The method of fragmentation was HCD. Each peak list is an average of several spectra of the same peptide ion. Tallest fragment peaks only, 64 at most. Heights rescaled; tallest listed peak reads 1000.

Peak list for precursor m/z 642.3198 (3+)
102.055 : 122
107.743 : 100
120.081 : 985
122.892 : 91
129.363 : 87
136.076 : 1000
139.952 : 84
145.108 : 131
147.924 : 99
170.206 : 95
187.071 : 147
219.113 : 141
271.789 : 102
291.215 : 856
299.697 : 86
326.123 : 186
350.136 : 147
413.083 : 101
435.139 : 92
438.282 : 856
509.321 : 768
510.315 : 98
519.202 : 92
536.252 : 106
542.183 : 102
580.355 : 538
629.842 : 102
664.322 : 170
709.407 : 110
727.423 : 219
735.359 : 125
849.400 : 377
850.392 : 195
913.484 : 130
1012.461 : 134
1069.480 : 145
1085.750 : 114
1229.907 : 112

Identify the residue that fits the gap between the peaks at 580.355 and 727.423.
Measured gap 147.068 versus residue mass 147.068: a match to phenylalanine (F).

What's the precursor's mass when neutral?
The value is 1923.938 Da, the product of (m/z − 1.00728) and 3.

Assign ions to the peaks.
y1 at 291.215; y2 at 438.282; y3 at 509.321; y4 at 580.355; y5 at 727.423; y7 at 913.484; b1 at 326.123; b3 at 536.252; b4 at 664.322; b5 at 735.359; b7 at 849.400; b8 at 1012.461; b9 at 1069.480; GE internal at 187.071; FA internal at 219.113; YGE internal at 350.136; immonium E at 102.055; immonium F at 120.081; immonium Y at 136.076; whole tag at 145.108; y3 isotope at 510.315; b7 isotope at 850.392

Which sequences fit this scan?
1. [+144.1021]-T[+79.9663]PIQAGGYGEFAAFK[+144.1021]	very strong